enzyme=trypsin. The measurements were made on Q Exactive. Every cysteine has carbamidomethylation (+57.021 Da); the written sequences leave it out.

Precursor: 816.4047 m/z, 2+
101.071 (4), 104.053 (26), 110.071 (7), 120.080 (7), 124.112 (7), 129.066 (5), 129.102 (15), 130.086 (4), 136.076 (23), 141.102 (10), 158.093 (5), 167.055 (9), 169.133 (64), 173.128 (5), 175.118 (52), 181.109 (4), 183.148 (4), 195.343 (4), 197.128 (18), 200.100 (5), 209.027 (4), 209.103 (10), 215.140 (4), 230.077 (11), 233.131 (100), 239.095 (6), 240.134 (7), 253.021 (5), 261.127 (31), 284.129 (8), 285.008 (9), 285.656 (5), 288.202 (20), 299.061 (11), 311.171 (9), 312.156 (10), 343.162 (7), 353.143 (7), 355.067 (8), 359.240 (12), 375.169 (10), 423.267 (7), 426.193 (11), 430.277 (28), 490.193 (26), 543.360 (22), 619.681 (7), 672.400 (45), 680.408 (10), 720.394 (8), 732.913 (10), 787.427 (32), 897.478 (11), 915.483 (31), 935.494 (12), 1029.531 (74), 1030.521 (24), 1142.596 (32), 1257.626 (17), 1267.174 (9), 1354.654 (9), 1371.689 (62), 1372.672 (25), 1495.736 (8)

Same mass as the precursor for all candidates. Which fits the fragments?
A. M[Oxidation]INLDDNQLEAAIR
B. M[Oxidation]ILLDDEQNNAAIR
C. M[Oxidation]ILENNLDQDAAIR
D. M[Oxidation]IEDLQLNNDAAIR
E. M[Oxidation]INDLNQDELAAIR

Option E. The b and y ions that match come to 10 for A, 7 for B, 6 for C, 6 for D and 15 for E.

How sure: 0.99
Fragment assignments: 101.071 (imm. Q) | 104.053 (imm. M) | 158.093 (y1-NH3) | 175.118 (y1) | 197.128 (b2-CH4SO) | 230.077 (int. ND) | 233.131 (a2) | 261.127 (b2) | 288.202 (y2) | 311.171 (b3-CH4SO) | 343.162 (int. IND) | 359.240 (y3) | 375.169 (b3) | 426.193 (b4-CH4SO) | 430.277 (y4) | 490.193 (b4) | 543.360 (y5) | 672.400 (y6) | 787.427 (y7) | 897.478 (y8-H2O) | 915.483 (y8) | 1029.531 (y9) | 1142.596 (y10) | 1257.626 (y11) | 1354.654 (y12-NH3) | 1371.689 (y12)